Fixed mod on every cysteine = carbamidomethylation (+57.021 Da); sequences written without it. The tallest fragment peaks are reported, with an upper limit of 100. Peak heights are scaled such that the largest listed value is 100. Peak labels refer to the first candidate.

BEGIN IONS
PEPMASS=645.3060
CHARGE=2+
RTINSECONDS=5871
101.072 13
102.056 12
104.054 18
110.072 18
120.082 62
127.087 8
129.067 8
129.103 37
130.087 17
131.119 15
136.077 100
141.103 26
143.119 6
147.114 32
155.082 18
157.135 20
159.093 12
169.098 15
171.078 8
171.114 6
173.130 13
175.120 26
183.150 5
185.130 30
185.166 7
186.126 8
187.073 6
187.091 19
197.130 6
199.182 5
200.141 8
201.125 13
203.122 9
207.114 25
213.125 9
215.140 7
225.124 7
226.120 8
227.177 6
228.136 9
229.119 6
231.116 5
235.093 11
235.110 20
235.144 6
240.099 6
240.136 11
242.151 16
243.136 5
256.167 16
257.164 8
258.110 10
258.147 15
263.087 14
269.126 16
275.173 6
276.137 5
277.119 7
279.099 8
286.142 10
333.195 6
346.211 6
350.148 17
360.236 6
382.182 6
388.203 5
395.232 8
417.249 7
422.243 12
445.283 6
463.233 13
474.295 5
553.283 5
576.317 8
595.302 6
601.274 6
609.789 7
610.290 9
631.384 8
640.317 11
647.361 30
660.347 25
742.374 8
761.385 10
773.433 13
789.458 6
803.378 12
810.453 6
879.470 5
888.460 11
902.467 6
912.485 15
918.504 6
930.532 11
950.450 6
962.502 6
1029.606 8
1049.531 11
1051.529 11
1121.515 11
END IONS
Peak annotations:
| m/z | ion |
|---|---|
| 101.072 | immonium Q |
| 104.054 | immonium M |
| 120.082 | immonium F |
| 129.103 | y1-H2O |
| 130.087 | y1-NH3 |
| 136.077 | immonium Y |
| 141.103 | a2 |
| 147.114 | y1 |
| 169.098 | b2 |
| 226.120 | b3 |
| 257.164 | y2-H2O |
| 258.147 | y2-NH3 |
| 269.126 | internal PGN |
| 275.173 | y2 |
| 422.243 | y3 |
| 553.283 | y4 |
| 601.274 | y10-NH3 2+ |
| 609.789 | y10 2+ |
| 610.290 | y10 2+ isotope |
| 640.317 | y5 |
| 803.378 | y6 |
| 950.450 | y7 |
| 1121.515 | y9 |
Top hit: APGNFYSMFQK [99%]
PTMs: none | Molecular formula: C60H84N14O16S | Theoretical neutral mass: 1288.5910 Da | Precursor error: +5.0 ppm | Share of listed intensity explained: 36% | Bond coverage: 10 of 10 | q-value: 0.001 | From protein: Gcf1p (GCF1, Q59QB8) | Precursor neutral mass: 1288.597 Da | Peptide ends: one end was not made by the enzyme

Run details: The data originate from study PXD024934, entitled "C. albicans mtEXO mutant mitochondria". Sampled organism(s): Candida albicans. Experimental condition: material: isolated mitochondria; extract: FASP trypsin digest. Proteins were cut into peptides with trypsin. Precursors were fragmented using HCD; instrument: LTQ Orbitrap Elite.